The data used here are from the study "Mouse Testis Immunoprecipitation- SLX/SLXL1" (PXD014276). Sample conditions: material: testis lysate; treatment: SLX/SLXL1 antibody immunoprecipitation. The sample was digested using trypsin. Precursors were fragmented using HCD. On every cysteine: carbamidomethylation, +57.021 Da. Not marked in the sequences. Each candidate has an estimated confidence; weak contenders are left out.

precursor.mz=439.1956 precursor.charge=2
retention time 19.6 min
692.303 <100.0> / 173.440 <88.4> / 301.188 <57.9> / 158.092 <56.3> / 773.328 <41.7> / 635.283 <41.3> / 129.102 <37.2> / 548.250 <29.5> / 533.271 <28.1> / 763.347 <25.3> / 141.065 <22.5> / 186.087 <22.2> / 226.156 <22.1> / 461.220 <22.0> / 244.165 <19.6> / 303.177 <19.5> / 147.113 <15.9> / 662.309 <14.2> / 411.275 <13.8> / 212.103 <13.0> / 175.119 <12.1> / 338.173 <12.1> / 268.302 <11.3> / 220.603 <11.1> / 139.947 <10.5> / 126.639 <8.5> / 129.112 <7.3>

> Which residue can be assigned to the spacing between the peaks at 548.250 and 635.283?
The residue mass of serine (S) is 87.032, which matches the gap of 87.033.

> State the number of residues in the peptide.
It has 9 residues.

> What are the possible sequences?
NAGSSCGPK (very high)

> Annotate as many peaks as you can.
mz,ion
129.102,y1-H2O
147.113,y1
158.092,a2
186.087,b2
226.156,y2-H2O
244.165,y2
301.188,y3
461.220,y4
548.250,y5
635.283,y6
692.303,y7
763.347,y8

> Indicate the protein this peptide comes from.
Cancer-related nucleoside-triphosphatase homolog (Ntpcr, Q9CQA9), residues 98 to 106.

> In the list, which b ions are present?
b2.